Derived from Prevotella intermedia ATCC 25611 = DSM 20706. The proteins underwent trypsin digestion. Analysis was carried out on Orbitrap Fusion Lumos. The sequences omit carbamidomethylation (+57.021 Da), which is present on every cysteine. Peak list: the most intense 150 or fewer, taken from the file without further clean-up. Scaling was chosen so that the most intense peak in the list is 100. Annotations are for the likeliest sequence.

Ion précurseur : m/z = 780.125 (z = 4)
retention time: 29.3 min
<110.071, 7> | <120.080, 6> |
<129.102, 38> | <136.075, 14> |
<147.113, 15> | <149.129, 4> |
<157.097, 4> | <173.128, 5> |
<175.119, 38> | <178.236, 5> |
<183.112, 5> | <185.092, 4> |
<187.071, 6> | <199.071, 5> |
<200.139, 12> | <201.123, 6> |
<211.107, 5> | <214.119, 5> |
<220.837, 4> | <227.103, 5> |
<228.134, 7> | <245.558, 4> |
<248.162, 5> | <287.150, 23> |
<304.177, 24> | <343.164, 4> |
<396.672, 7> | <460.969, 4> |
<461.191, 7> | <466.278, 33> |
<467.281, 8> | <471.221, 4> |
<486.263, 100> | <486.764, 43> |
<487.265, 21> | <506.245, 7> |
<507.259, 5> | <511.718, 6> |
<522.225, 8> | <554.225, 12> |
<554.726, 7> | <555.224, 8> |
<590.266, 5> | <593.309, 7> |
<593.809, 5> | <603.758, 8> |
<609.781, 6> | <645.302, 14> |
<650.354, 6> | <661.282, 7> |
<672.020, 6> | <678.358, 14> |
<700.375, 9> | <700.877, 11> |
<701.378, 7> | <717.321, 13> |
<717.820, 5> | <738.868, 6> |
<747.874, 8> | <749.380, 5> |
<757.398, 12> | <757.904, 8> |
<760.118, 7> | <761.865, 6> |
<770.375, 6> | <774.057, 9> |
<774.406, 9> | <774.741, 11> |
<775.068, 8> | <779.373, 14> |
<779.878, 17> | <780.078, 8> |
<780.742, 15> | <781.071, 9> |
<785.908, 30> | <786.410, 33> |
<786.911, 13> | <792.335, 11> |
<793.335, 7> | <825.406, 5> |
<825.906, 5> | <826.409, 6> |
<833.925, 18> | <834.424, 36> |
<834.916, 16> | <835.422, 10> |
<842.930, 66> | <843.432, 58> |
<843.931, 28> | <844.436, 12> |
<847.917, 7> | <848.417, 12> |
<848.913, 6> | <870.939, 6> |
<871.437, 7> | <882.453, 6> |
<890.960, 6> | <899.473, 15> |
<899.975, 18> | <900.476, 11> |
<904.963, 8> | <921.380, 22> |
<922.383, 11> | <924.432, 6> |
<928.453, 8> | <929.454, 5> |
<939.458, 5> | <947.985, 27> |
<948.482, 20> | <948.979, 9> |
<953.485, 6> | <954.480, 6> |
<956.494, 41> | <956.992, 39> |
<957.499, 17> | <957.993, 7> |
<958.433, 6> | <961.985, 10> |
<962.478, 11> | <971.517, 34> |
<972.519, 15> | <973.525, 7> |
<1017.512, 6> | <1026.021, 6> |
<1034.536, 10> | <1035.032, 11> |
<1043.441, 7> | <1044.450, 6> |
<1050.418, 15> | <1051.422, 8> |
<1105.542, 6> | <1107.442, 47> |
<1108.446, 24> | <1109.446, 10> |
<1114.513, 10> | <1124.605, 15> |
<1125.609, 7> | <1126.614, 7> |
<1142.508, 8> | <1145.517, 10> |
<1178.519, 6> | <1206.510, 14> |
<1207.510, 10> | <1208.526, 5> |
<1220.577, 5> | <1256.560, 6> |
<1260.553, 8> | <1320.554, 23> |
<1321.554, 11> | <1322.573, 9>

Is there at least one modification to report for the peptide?
Yes. Modification(s): oxidation on M6.

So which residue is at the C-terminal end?
Arginine (R)

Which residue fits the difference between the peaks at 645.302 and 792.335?
The step is 147.033; methionine (M) with oxidation has residue mass 147.035 and matches it.

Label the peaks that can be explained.
175.119 y1 +R, 466.278 y3 +YK, 678.358 y5 +PD, 971.517 y7 +HR, 486.263 y7 2+, 593.309 y9 2+ +VD, 700.375 y11 2+ +TI, 757.398 y12 2+ +N, 785.908 y13 2+ +G, 842.930 y14 2+ +N, 899.473 y15 2+ +I, 956.494 y16 2+ +N, 1034.536 y18 2+ +GV, 304.177 b2 +FR, 645.302 b5 +PED, 792.335 b6 +M(ox), 396.672 b6 2+, 921.380 b7 +E, 461.191 b7 2+, 1050.418 b8 +E, 1107.442 b9 +G, 554.225 b9 2+, 1206.510 b10 +V, 603.758 b10 2+, 1320.554 b11 +N, 717.321 b12 2+ +I, 1220.577 b21 2+, 833.925 y14-H2O 2+, 834.424 y14-NH3 2+, 890.960 y15-NH3 2+, 947.985 y16-NH3 2+, 1026.021 y18-NH3 2+, 287.150 b2-NH3, 1043.441 b9-CH4SO, 1142.508 b10-CH4SO, 1256.560 b11-CH4SO, 958.433 b17-NH3 2+, 1178.519 a10, 129.102 internal GV-CO, 157.097 internal GV, 187.071 internal EG, 200.139 internal NI-CO, 214.119 internal VN, 227.103 internal PE, 228.134 internal NI, 506.245 internal DHRP, 110.071 Imm-H, 120.080 Imm-F, 136.075 Imm-Y, 467.281 y3 13C, 486.764 y7 2+ 13C, 487.265 y7 2+ 13C2, 554.726 b9 2+ 13C, 555.224 b9 2+ 13C2, 593.809 y9 2+ 13C, 700.877 y11 2+ 13C, 701.378 y11 2+ 13C2, 717.820 b12 2+ 13C, 757.904 y12 2+ 13C, 786.410 y13 2+ 13C, 786.911 y13 2+ 13C2, 793.335 b6 13C, 843.432 y14 2+ 13C, 843.931 y14 2+ 13C2, 844.436 y14 2+ 13C3, 899.975 y15 2+ 13C, 900.476 y15 2+ 13C2, 922.383 b7 13C, 948.482 y16-NH3 2+ 13C, 948.979 y16-NH3 2+ 13C2, 956.992 y16 2+ 13C, 957.499 y16 2+ 13C2, 957.993 y16 2+ 13C3, 972.519 y7 13C, 973.525 y7 13C2, 1035.032 y18 2+ 13C, 1044.450 b9-CH4SO 13C, 1051.422 b8 13C, 1108.446 b9 13C, 1109.446 b9 13C2, 1207.510 b10 13C, 1321.554 b11 13C

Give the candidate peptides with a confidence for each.
FRPEDM(ox)EEGVNINGNTIVDHRPDYKR [99%]